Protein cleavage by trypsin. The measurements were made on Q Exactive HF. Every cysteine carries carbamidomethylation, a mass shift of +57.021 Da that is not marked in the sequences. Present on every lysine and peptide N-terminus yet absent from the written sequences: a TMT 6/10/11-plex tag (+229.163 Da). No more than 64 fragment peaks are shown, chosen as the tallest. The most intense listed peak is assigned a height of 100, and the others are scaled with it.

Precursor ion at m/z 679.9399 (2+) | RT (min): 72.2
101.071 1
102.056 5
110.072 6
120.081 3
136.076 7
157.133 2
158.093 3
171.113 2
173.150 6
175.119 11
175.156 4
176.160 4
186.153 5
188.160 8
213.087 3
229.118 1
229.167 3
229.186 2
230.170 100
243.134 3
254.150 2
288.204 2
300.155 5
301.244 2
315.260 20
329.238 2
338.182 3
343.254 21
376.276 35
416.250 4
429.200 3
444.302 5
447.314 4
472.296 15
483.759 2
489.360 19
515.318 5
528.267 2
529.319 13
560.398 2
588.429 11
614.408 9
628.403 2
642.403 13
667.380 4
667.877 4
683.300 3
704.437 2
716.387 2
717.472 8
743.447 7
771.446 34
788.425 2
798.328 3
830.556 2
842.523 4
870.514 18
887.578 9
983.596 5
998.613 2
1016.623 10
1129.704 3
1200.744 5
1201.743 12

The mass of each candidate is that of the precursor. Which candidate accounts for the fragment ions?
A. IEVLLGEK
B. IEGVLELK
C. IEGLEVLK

IEGLEVLK, option C.

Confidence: confident
Fragment assignments:
| m/z | ion |
|---|---|
| 102.056 | Imm-E |
| 171.113 | int. GL |
| 229.118 | int. EV |
| 230.170 | cleaved tag |
| 243.134 | int. LE |
| 300.155 | int. EGL |
| 315.260 | a1 |
| 343.254 | b1 |
| 376.276 | y1 |
| 429.200 | int. EGLE |
| 444.302 | a2 |
| 472.296 | b2 |
| 489.360 | y2 |
| 529.319 | b3 |
| 588.429 | y3 |
| 614.408 | a4 |
| 642.403 | b4 |
| 717.472 | y4 |
| 743.447 | a5 |
| 771.446 | b5 |
| 830.556 | y5 |
| 842.523 | a6 |
| 870.514 | b6 |
| 887.578 | y6 |
| 983.596 | b7 |
| 998.613 | y7-H2O |
| 1016.623 | y7 |